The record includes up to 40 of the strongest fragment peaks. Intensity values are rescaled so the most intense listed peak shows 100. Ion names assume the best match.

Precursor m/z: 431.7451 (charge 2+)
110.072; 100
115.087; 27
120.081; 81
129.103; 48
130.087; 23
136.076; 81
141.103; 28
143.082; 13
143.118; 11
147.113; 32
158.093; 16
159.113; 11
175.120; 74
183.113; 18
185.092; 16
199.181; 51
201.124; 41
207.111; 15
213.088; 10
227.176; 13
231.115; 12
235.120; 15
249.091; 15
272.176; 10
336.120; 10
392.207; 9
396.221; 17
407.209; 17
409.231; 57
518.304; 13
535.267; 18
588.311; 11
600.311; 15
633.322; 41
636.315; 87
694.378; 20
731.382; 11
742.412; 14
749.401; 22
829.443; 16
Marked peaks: 158.093 -> y1-NH3; 175.120 -> y1; 199.181 -> a2; 227.176 -> b2; 407.209 -> y3; 535.267 -> y4; 636.315 -> y5; 731.382 -> y6-H2O; 749.401 -> y6
Leading candidate: LLTQMTR (confidence 0.99)
Mods: none
Formula: C36H67N11O11S
Calculated monoisotopic mass: 861.4742 Da
Precursor error: +1.6 ppm
Cleavages seen: 5 of 6
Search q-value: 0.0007
Source protein: Envoplakin (EVPL, Q92817)
Protein's organism: Homo sapiens

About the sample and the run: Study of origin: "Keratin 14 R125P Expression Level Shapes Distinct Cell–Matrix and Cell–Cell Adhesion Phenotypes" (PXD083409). Taxonomy: Homo sapiens. The study asks how the expression level of the dominant keratin 14 R125P mutation, which causes epidermolysis bullosa simplex, reshapes the adhesome and matrisome. Integrin adhesion complexes were isolated from isogenic human keratinocyte lines expressing defined ratios of wild-type and mutant K14 and quantified by label-free spectral-count proteomics. Conditions of this sample: material: integrin adhesion complexes from keratinocytes; time: 72 h culture; extract: DTBP-crosslinked integrin adhesion complex isolation, in-gel trypsin digestion. The peptides come from proteins digested with trypsin. Note that the instrument was Q Exactive HF.